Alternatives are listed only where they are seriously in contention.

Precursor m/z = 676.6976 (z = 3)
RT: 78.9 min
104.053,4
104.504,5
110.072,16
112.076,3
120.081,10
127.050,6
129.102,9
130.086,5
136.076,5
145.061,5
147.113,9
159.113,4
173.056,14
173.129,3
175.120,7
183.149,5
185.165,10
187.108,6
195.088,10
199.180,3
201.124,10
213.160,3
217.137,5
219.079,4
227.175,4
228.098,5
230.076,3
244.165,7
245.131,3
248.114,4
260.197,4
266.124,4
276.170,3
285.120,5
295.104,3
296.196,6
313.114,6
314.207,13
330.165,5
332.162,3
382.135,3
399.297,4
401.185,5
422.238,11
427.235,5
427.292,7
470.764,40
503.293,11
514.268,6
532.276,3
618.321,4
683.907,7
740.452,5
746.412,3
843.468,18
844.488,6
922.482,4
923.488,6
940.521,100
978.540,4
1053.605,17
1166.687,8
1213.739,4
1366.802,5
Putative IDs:
  GN[+0.9840]GTSMISLIIPPKDQISR (0.98)
Elemental formula: C87H150N24O29S; Theoretical neutral mass: 2027.0721 Da; Precursor mass error: -0.6 ppm; Share of listed intensity explained: 64%; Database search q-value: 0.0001; Source protein: Eukaryotic peptide chain release factor subunit 1 (ETF1, P62495); Residues: 29-47; Observed mass: 2027.071 Da
Peak assignments:
104.053	imm(M)
145.061	a2
173.056	b2
173.129	internal IS-28
175.120	y1
199.180	internal LI-28
201.124	internal IS
217.137	internal MI-28
219.079	internal SM
227.175	internal LI
230.076	b3
245.131	internal MI
296.196	internal ISL-18
313.114	b4-18
314.207	internal ISL
332.162	internal SMI
422.238	y7^2+
427.292	internal ISLI
470.764	y8^2+
503.293	y4
618.321	y5
683.907	y12^2+
740.452	y13^2+
746.412	y6
843.468	y7
923.488	y8-17
940.521	y8
1053.605	y9
1166.687	y10
1366.802	y12

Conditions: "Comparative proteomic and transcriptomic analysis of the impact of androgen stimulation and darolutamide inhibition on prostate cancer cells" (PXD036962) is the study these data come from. Material from Homo sapiens was analysed. The sample: strain: VCaP; material: prostate cancer cell line. The protein sample was treated with trypsin for digestion. Spectra from Q Exactive Plus, fragmentation method HCD.